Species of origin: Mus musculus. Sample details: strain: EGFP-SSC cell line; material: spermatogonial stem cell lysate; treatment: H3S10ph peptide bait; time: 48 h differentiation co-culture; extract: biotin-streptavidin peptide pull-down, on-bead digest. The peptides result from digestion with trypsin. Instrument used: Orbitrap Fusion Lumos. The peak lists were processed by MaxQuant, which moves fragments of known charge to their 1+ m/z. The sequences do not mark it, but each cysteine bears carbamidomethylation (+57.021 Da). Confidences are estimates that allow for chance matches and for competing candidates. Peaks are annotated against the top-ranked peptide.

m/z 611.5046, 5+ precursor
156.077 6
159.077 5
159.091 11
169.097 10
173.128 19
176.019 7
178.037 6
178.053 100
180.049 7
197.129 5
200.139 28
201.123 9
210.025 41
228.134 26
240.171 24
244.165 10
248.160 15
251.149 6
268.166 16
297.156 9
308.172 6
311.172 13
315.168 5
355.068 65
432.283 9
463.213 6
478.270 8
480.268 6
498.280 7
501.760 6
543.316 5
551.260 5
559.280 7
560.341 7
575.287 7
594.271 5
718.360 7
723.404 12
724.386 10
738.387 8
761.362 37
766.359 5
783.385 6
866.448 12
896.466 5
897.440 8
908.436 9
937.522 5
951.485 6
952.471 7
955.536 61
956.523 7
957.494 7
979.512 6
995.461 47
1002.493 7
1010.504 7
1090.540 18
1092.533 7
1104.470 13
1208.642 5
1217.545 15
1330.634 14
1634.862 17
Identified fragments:
mz,ion
248.160,y2
432.283,y4
560.341,y5
723.404,y6
575.287,y15^3
1104.470,b9
1217.545,b10
1330.634,b11
952.471,b16^2
543.316,y5-17
159.077,a2
Best hit: DADPHFHHFLLSQTEKPAVCYQAITK
Est. probability: 90%
Next best: none in contention
Calculated monoisotopic mass: 3052.4865 Da | Mass error: +0.0 ppm | Cleavages seen: 8 of 25 | Source protein: Cytokine-like nuclear factor N-PAC (Glyr1, Q922P9) | Residues: 211-236 | Measured neutral mass: 3052.487 Da | Order not fixed by the main ion series: D1-F9, S12-K16, P17-C20, A23-I24, T25-K26